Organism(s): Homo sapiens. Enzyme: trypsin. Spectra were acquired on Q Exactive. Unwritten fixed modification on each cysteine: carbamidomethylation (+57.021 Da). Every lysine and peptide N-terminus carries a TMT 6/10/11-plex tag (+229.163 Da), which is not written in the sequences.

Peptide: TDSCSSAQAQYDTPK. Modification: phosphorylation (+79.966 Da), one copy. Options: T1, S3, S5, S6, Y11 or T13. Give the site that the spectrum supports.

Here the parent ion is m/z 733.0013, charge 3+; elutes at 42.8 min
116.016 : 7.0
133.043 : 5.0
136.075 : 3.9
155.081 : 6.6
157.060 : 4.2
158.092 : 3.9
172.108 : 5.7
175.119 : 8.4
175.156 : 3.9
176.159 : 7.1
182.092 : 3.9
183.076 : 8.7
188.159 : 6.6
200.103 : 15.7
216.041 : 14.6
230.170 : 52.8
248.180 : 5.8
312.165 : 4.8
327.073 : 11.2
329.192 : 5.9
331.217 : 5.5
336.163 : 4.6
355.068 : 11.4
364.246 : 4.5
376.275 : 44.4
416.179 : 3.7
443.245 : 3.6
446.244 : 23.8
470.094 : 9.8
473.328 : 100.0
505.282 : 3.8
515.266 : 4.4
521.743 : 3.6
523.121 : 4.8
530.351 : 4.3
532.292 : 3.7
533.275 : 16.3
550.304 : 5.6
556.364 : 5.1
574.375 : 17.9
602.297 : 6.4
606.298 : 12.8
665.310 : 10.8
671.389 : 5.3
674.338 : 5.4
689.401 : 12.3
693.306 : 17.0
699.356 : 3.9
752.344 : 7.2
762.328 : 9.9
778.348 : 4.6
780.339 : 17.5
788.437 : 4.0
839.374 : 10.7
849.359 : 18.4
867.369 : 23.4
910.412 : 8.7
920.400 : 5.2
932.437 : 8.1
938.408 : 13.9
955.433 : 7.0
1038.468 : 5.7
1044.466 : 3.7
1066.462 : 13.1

It is on Y11, making the peptide TDSCSSAQAQY(ph)DTPK. What is seen for y3 at 574.375 and y4 at 689.401 fits Y11 and does not fit T13. Supporting ion data: y5 at 932.437, b7 at 938.408 and b8 at 1066.462. Fit: Y11, not S6. b5 at 780.339, b7 at 938.408 and b8 at 1066.462 can be matched with the modification on Y11, but not with it on S5.

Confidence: very high, 98%
Peak annotations:
133.043  Imm-C(cam)
136.075  Imm-Y
172.108  AQ-CO internal
200.103  AQ internal
216.041  Imm-Y(ph)
230.170  intact tag
331.217  b1
376.275  y1
446.244  b2
473.328  y2
505.282  a3
515.266  b3-H2O
521.743  y6-H2O++
533.275  b3
556.364  y3-H2O
574.375  y3
665.310  a4
671.389  y4-H2O
689.401  y4
693.306  b4
752.344  a5
762.328  b5-H2O
780.339  b5
839.374  a6
849.359  b6-H2O
867.369  b6
910.412  a7
920.400  b7-H2O
932.437  y5
938.408  b7
1038.468  a8
1066.462  b8